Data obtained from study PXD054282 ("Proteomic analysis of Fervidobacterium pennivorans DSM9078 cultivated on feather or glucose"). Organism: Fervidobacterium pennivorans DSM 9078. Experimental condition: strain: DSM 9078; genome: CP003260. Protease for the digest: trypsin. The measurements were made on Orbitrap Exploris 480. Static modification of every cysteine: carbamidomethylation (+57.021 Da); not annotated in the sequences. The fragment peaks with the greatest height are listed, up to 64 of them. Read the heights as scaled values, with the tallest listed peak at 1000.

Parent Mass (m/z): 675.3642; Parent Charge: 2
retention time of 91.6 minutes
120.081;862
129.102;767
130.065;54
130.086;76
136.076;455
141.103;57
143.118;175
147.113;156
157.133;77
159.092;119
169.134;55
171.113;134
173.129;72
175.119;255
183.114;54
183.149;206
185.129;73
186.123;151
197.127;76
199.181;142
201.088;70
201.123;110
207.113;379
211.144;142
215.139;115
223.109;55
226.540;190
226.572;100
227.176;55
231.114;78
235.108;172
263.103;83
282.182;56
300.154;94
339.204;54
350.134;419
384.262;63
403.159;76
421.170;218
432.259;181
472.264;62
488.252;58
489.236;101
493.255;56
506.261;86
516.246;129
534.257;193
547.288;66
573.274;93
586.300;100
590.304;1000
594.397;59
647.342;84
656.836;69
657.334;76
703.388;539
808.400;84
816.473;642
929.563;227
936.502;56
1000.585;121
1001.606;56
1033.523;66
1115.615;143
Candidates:
* SFDALIIPGGFGR | 99%
Modified residues: none
Formula: C63H96N16O17
Calculated monoisotopic mass: 1348.7139 Da
Precursor error: -0.1 ppm
Intensity explained: 60%
Bonds covered: 8 of 12
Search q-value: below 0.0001
Observed mass: 1348.714 Da
Order not fixed by the main ion series: S1-F2, G9-G12
Marked peaks: y6+ at 590.304, immonium F at 120.081, y8+ at 816.473, y7+ at 703.388, b3+ at 350.134, a2+ at 207.113, y1+ at 175.119, y9+ at 929.563, b4+ at 421.170, internal IP-CO at 183.149, b5+ at 534.257, b2+ at 235.108, y11+ at 1115.615, internal LI-CO at 199.181, internal IP at 211.144, b5-H2O+ at 516.246, y10+ at 1000.585, internal DAL at 300.154, y6-NH3+ at 573.274, a5+ at 506.261, b6+ at 647.342, internal FD at 263.103, internal AL-CO at 157.133, b4-H2O+ at 403.159, internal AL at 185.129, y5+ at 493.255, internal LI at 227.176